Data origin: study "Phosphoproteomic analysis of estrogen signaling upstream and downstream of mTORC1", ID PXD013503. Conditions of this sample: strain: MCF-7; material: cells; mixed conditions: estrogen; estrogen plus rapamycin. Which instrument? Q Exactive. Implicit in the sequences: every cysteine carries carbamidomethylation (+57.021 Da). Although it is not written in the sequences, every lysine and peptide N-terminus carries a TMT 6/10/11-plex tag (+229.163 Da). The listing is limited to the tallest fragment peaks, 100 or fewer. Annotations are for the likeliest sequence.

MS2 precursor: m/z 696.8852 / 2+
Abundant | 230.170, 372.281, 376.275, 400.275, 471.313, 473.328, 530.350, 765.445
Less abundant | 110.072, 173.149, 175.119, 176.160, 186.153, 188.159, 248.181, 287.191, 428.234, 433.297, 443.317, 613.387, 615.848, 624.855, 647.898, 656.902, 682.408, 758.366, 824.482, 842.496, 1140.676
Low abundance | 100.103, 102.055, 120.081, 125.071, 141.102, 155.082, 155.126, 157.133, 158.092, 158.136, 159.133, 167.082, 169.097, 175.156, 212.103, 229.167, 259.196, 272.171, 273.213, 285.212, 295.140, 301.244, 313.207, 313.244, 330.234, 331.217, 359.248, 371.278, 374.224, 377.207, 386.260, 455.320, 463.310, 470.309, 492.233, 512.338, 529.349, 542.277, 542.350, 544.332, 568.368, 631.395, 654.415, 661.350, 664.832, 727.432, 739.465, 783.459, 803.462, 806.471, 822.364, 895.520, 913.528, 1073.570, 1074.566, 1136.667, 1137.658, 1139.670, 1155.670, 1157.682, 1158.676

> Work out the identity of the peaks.
| m/z | ion |
|---|---|
| 376.275 | y1 |
| 433.297 | y2 |
| 530.350 | y3 |
| 287.191 | b1 |
| 400.275 | b2 |
| 471.313 | b3 |
| 568.368 | b4 |
| 682.408 | b5 |
| 359.248 | y1-NH3 |
| 512.338 | y3-H2O |
| 613.387 | y4-H3PO4 |
| 727.432 | y5-H3PO4 |
| 824.482 | y6-H3PO4 |
| 895.520 | y7-H3PO4 |
| 765.445 | b6-H3PO4 |
| 259.196 | a1 |
| 372.281 | a2 |
| 443.317 | a3 |
| 654.415 | a5 |
| 647.898 | p-H3PO4 2+ |
| 141.102 | AP-CO internal |
| 155.082 | PG internal |
| 169.097 | AP internal |
| 212.103 | PN internal |
| 230.170 | whole tag |

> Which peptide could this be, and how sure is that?
GLAPNT(+79.97)PGK, 0.90

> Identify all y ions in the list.
y1, y2 and y3.

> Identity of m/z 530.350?
The peak at m/z 530.350 is y3: the last 3 residues (PGK), charge 1+.

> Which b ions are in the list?
b1, b2, b3, b4 and b5.